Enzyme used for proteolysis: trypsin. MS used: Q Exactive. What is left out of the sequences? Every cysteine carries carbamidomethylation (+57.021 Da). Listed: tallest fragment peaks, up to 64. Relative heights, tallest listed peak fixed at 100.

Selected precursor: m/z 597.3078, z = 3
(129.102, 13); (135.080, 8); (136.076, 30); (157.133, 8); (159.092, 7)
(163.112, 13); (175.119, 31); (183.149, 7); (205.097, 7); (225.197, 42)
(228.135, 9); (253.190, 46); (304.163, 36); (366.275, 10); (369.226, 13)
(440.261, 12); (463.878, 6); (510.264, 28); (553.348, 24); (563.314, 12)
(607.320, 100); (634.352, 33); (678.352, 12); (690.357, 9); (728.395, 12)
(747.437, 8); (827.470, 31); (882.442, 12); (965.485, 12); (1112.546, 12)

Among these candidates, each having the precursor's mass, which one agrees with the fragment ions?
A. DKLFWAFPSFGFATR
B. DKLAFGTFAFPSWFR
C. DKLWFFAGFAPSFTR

Candidate C, DKLWFFAGFAPSFTR. Matches (b and y ions) = 3 for A, 1 for B and 9 for C.

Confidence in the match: 99%
Assigned peaks: y1+ (175.119); y4+ (510.264); y5+ (607.320); y5++ (304.163); y6+ (678.352); y8+ (882.442); b5+ (690.357); b8+ (965.485); b9+ (1112.546); internal-GF (205.097); W immonium (159.092)